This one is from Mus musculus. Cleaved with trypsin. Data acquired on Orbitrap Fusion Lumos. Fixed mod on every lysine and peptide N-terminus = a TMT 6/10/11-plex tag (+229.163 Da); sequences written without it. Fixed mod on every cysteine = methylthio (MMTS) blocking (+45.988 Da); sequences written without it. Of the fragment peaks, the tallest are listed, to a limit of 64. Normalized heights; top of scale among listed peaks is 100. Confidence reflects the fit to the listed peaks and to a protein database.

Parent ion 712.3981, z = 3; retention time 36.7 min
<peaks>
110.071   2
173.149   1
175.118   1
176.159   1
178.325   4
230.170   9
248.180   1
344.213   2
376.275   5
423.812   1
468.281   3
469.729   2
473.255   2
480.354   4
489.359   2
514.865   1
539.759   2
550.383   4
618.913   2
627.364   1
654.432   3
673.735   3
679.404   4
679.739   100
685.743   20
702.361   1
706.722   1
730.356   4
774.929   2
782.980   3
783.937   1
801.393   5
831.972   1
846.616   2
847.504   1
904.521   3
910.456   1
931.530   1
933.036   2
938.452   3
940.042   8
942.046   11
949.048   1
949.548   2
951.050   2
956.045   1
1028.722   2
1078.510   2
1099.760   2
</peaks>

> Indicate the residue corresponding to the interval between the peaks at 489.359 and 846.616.
The gap amounts to 357.257; the matching residue is lysine (K) with a TMT 6/10/11-plex tag at residue mass 357.258.

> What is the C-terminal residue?
The residue is lysine (K).

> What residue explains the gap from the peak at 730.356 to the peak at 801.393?
The residue mass of alanine (A) is 71.037, which matches the gap of 71.037.

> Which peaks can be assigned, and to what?
376.275 y1 | 489.359 y2 | 846.616 y3 | 423.812 y3++ | 480.354 y4++ | 831.972 y11++ | 344.213 b1 | 473.255 b2 | 730.356 b5 | 801.393 b6 | 938.452 b7 | 469.729 b7++ | 1028.722 y5-H3PO4 | 514.865 y5-H3PO4++ | 1099.760 y6-H3PO4 | 550.383 y6-H3PO4++ | 618.913 y7-H3PO4++ | 654.432 y8-H3PO4++ | 782.980 y11-H3PO4++ | 847.504 y12-H3PO4++ | 1078.510 b9-H3PO4 | 539.759 b9-H3PO4++ | 774.929 b11-H3PO4++ | 702.361 a5 | 910.456 a7 | 679.739 prec-H3PO4+++ | 706.722 prec-NH3+++ | 110.071 H immonium | 230.170 whole tag

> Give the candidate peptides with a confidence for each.
NEAGEAHAS[Phospho]IKIK 0.99